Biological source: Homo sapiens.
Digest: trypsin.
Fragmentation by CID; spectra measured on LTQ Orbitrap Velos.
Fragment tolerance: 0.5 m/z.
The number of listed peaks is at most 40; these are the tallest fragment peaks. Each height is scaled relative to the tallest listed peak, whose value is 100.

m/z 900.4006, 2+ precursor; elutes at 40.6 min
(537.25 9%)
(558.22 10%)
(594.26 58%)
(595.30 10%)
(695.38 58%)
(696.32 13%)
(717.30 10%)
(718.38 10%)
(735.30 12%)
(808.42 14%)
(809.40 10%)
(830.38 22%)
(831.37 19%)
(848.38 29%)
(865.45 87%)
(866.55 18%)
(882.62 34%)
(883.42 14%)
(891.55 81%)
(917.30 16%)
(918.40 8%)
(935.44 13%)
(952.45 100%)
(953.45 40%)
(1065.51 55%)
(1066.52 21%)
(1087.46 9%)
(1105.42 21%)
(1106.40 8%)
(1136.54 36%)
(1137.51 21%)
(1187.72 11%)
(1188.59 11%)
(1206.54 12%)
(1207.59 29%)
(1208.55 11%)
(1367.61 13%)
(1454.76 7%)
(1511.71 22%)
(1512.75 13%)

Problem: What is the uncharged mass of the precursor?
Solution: The neutral mass is 1798.787 Da, from (m/z − 1.00728) × 2.

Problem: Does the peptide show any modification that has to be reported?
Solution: Yes, the peptide bears carbamidomethylation on C1, carbamidomethylation on C5 and carbamidomethylation on C14.

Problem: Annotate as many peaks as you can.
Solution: {"537.25": "y4", "594.26": "y5 +G", "695.38": "y6 +T", "808.42": "y7 +L", "865.45": "y8 +G", "952.45": "y9 +S", "1065.51": "y10 +L", "1136.54": "y11 +A", "1207.59": "y12 +A", "1367.61": "y13 +C(cam)", "1454.76": "y14 +S", "1511.71": "y15 +G", "735.30": "b7", "848.38": "b8 +L", "1105.42": "b11 +SGL", "1206.54": "b12 +T", "717.30": "b7-H2O", "830.38": "b8-H2O", "917.30": "b9-H2O", "1087.46": "b11-H2O", "1188.59": "b12-H2O", "935.44": "b9 or y9-NH3", "891.55": "precursor-H2O^2+", "595.30": "y5 M+1", "696.32": "y6 M+1", "866.55": "y8 M+1", "953.45": "y9 M+1", "1066.52": "y10 M+1", "1106.40": "b11 M+1", "1137.51": "y11 M+1", "1208.55": "y12 M+1", "1512.75": "y15 M+1"}

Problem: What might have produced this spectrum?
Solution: C(cam)QGSC(cam)AALSGLTGC(cam)TTR 99%

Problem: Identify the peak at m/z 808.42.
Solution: m/z 808.42, ion y7, the last 7 residues (LTGCTTR), charge 1+.